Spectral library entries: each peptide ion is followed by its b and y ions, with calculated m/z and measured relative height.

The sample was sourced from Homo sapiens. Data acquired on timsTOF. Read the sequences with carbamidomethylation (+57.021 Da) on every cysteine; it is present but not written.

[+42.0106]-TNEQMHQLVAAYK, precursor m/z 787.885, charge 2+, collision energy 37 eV
1. mz: 310.176 | rel_int: 100 | annotation: y2
2. mz: 381.213 | rel_int: 54 | annotation: y3
3. mz: 387.151 | rel_int: 30 | annotation: b3
4. mz: 515.210 | rel_int: 49 | annotation: b4
5. mz: 646.250 | rel_int: 32 | annotation: b5
6. mz: 664.403 | rel_int: 49 | annotation: y6
7. mz: 783.309 | rel_int: 58 | annotation: b6
8. mz: 792.461 | rel_int: 44 | annotation: y7
9. mz: 929.520 | rel_int: 52 | annotation: y8
10. mz: 1024.452 | rel_int: 20 | annotation: b8
11. mz: 1060.561 | rel_int: 55 | annotation: y9
12. mz: 1123.520 | rel_int: 53 | annotation: b9
13. mz: 1265.594 | rel_int: 49 | annotation: b11
14. mz: 1317.662 | rel_int: 50 | annotation: y11

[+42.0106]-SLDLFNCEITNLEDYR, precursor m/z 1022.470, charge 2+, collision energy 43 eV
1. mz: 338.182 | rel_int: 24 | annotation: y2
2. mz: 358.161 | rel_int: 39 | annotation: b3
3. mz: 453.209 | rel_int: 42 | annotation: y3
4. mz: 471.245 | rel_int: 100 | annotation: b4
5. mz: 582.252 | rel_int: 51 | annotation: y4
6. mz: 618.313 | rel_int: 40 | annotation: b5
7. mz: 695.336 | rel_int: 63 | annotation: y5
8. mz: 732.356 | rel_int: 22 | annotation: b6
9. mz: 809.379 | rel_int: 20 | annotation: y6
10. mz: 892.387 | rel_int: 28 | annotation: b7
11. mz: 910.427 | rel_int: 51 | annotation: y7
12. mz: 1021.430 | rel_int: 18 | annotation: b8
13. mz: 1023.511 | rel_int: 53 | annotation: y8
14. mz: 1134.514 | rel_int: 13 | annotation: b9
15. mz: 1152.553 | rel_int: 27 | annotation: y9
16. mz: 1312.584 | rel_int: 36 | annotation: y10
17. mz: 1349.604 | rel_int: 29 | annotation: b11
18. mz: 1426.627 | rel_int: 13 | annotation: y11
19. mz: 1573.695 | rel_int: 30 | annotation: y12

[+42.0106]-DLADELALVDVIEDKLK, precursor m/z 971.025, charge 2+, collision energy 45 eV
1. mz: 271.129 | rel_int: 32 | annotation: b2
2. mz: 342.166 | rel_int: 86 | annotation: b3
3. mz: 388.292 | rel_int: 28 | annotation: y3
4. mz: 457.193 | rel_int: 39 | annotation: b4
5. mz: 503.319 | rel_int: 27 | annotation: y4
6. mz: 586.235 | rel_int: 38 | annotation: b5
7. mz: 632.361 | rel_int: 37 | annotation: y5
8. mz: 699.320 | rel_int: 100 | annotation: b6
9. mz: 745.445 | rel_int: 51 | annotation: y6
10. mz: 770.357 | rel_int: 67 | annotation: b7
11. mz: 844.514 | rel_int: 34 | annotation: y7
12. mz: 883.441 | rel_int: 38 | annotation: b8
13. mz: 959.541 | rel_int: 30 | annotation: y8
14. mz: 982.509 | rel_int: 29 | annotation: b9
15. mz: 1058.609 | rel_int: 60 | annotation: y9
16. mz: 1097.536 | rel_int: 59 | annotation: b10
17. mz: 1171.693 | rel_int: 16 | annotation: y10
18. mz: 1242.730 | rel_int: 26 | annotation: y11
19. mz: 1355.814 | rel_int: 18 | annotation: y12
20. mz: 1599.884 | rel_int: 50 | annotation: y14

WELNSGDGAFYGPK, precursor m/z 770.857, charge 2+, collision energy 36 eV
1. mz: 301.187 | rel_int: 86 | annotation: y3
2. mz: 316.129 | rel_int: 80 | annotation: b2
3. mz: 429.213 | rel_int: 82 | annotation: b3
4. mz: 464.250 | rel_int: 70 | annotation: y4
5. mz: 543.256 | rel_int: 32 | annotation: b4
6. mz: 611.319 | rel_int: 37 | annotation: y5
7. mz: 630.288 | rel_int: 56 | annotation: b5
8. mz: 682.356 | rel_int: 52 | annotation: y6
9. mz: 687.310 | rel_int: 26 | annotation: b6
10. mz: 739.377 | rel_int: 79 | annotation: y7
11. mz: 802.337 | rel_int: 55 | annotation: b7
12. mz: 854.404 | rel_int: 24 | annotation: y8
13. mz: 859.358 | rel_int: 40 | annotation: b8
14. mz: 911.426 | rel_int: 79 | annotation: y9
15. mz: 930.395 | rel_int: 49 | annotation: b9
16. mz: 998.458 | rel_int: 86 | annotation: y10
17. mz: 1077.464 | rel_int: 27 | annotation: b10
18. mz: 1112.501 | rel_int: 93 | annotation: y11
19. mz: 1225.585 | rel_int: 100 | annotation: y12
20. mz: 1240.527 | rel_int: 27 | annotation: b11
21. mz: 1297.548 | rel_int: 19 | annotation: b12
22. mz: 1354.627 | rel_int: 32 | annotation: y13

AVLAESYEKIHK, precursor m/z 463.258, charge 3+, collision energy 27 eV
1. mz: 397.256 | rel_int: 27 | annotation: y3
2. mz: 409.232 | rel_int: 22 | annotation: y6++
3. mz: 496.258 | rel_int: 24 | annotation: b9++
4. mz: 552.788 | rel_int: 29 | annotation: y9++
5. mz: 552.800 | rel_int: 34 | annotation: b10++
6. mz: 609.330 | rel_int: 100 | annotation: y10++
7. mz: 658.864 | rel_int: 21 | annotation: y11++

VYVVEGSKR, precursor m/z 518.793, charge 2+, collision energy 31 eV
1. mz: 263.139 | rel_int: 28 | annotation: b2
2. mz: 303.214 | rel_int: 3 | annotation: y2
3. mz: 362.207 | rel_int: 13 | annotation: b3
4. mz: 390.246 | rel_int: 5 | annotation: y3
5. mz: 447.267 | rel_int: 14 | annotation: y4
6. mz: 461.276 | rel_int: 3 | annotation: b4
7. mz: 576.310 | rel_int: 41 | annotation: y5
8. mz: 590.318 | rel_int: 3 | annotation: b5
9. mz: 675.378 | rel_int: 100 | annotation: y6
10. mz: 734.372 | rel_int: 2 | annotation: b7
11. mz: 774.447 | rel_int: 84 | annotation: y7
12. mz: 937.510 | rel_int: 9 | annotation: y8

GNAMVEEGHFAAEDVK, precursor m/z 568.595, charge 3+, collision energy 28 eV
1. mz: 243.109 | rel_int: 38 | annotation: b3
2. mz: 246.181 | rel_int: 30 | annotation: y2
3. mz: 361.208 | rel_int: 22 | annotation: y3
4. mz: 374.149 | rel_int: 37 | annotation: b4
5. mz: 390.200 | rel_int: 56 | annotation: y7++
6. mz: 458.730 | rel_int: 50 | annotation: y8++
7. mz: 473.218 | rel_int: 13 | annotation: b5
8. mz: 487.241 | rel_int: 57 | annotation: y9++
9. mz: 551.762 | rel_int: 29 | annotation: y10++
10. mz: 561.288 | rel_int: 12 | annotation: y5
11. mz: 572.248 | rel_int: 19 | annotation: b11++
12. mz: 607.767 | rel_int: 31 | annotation: b12++
13. mz: 616.283 | rel_int: 96 | annotation: y11++
14. mz: 632.325 | rel_int: 32 | annotation: y6
15. mz: 665.817 | rel_int: 100 | annotation: y12++
16. mz: 672.288 | rel_int: 13 | annotation: b13++
17. mz: 731.303 | rel_int: 37 | annotation: b7
18. mz: 731.338 | rel_int: 50 | annotation: y13++
19. mz: 766.856 | rel_int: 79 | annotation: y14++
20. mz: 779.393 | rel_int: 43 | annotation: y7
21. mz: 788.324 | rel_int: 35 | annotation: b8
22. mz: 916.452 | rel_int: 20 | annotation: y8
23. mz: 973.474 | rel_int: 24 | annotation: y9
24. mz: 1231.559 | rel_int: 19 | annotation: y11

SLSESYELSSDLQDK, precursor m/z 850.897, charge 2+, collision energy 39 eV
1. mz: 705.341 | rel_int: 96 | annotation: y6
2. mz: 792.373 | rel_int: 50 | annotation: y7
3. mz: 796.336 | rel_int: 30 | annotation: b7
4. mz: 905.457 | rel_int: 70 | annotation: y8
5. mz: 996.452 | rel_int: 92 | annotation: b9
6. mz: 1034.500 | rel_int: 100 | annotation: y9
7. mz: 1413.638 | rel_int: 88 | annotation: y12

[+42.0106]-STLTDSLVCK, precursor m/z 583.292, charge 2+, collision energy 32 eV
1. mz: 231.098 | rel_int: 49 | annotation: b2
2. mz: 307.143 | rel_int: 34 | annotation: y2
3. mz: 344.182 | rel_int: 51 | annotation: b3
4. mz: 406.212 | rel_int: 66 | annotation: y3
5. mz: 445.229 | rel_int: 72 | annotation: b4
6. mz: 560.256 | rel_int: 92 | annotation: b5
7. mz: 606.328 | rel_int: 100 | annotation: y5
8. mz: 647.288 | rel_int: 58 | annotation: b6
9. mz: 721.355 | rel_int: 56 | annotation: y6
10. mz: 760.372 | rel_int: 60 | annotation: b7
11. mz: 822.403 | rel_int: 84 | annotation: y7
12. mz: 859.441 | rel_int: 62 | annotation: b8
13. mz: 935.487 | rel_int: 56 | annotation: y8
14. mz: 1036.534 | rel_int: 88 | annotation: y9

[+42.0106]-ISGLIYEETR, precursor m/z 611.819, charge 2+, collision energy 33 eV
1. mz: 243.134 | rel_int: 5 | annotation: b2
2. mz: 276.167 | rel_int: 6 | annotation: y2
3. mz: 300.155 | rel_int: 26 | annotation: b3
4. mz: 405.209 | rel_int: 12 | annotation: y3
5. mz: 413.239 | rel_int: 33 | annotation: b4
6. mz: 526.324 | rel_int: 8 | annotation: b5
7. mz: 534.252 | rel_int: 17 | annotation: y4
8. mz: 697.315 | rel_int: 100 | annotation: y5
9. mz: 810.399 | rel_int: 58 | annotation: y6
10. mz: 818.429 | rel_int: 2 | annotation: b7
11. mz: 923.483 | rel_int: 10 | annotation: y7
12. mz: 980.505 | rel_int: 34 | annotation: y8
13. mz: 1067.537 | rel_int: 4 | annotation: y9